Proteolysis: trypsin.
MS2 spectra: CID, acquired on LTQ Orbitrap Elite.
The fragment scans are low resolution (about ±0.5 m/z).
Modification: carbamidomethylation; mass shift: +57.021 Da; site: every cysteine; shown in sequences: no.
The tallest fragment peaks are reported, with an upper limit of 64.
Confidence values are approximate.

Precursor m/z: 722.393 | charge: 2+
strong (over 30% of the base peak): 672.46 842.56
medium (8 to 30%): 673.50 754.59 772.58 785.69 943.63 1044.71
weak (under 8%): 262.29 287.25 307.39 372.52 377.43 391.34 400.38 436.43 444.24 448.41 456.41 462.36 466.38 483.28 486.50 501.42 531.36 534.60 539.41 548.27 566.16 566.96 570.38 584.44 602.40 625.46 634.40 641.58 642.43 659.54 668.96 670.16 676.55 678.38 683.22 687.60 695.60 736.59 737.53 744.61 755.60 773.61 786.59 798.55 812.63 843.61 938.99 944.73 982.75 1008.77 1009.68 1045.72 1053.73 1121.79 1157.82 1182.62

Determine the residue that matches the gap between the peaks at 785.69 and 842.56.
The peaks are 56.87 apart, matching glycine (G) with residue mass 57.02.

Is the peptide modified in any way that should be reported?
No.

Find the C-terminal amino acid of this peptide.
Arginine (R).

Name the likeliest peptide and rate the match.
ASQITTGIPIAESR 99%

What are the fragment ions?
y2	262.29
b3	287.25
y3	391.34
b4	400.38
y4	462.36
b5	501.42
b6-H2O	584.44
b6	602.40
b7-H2O	641.58
b7	659.54
y6	672.46
y6 M+1	673.50
b8-H2O	754.59
b8	772.58
b8 M+1	773.61
y7	785.69
y7 M+1	786.59
y8	842.56
y8 M+1	843.61
y9	943.63
y9 M+1	944.73
b10	982.75
y10	1044.71
y10 M+1	1045.72
b11	1053.73
y11	1157.82
b12	1182.62

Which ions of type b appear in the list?
b3, b4, b5, b6, b7, b8, b10, b11 and b12.

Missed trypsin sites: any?
None present.

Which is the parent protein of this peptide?
Period circadian protein (per, P07663), residues 287 to 300.

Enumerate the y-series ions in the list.
y2, y3, y4, y6, y7, y8, y9, y10 and y11.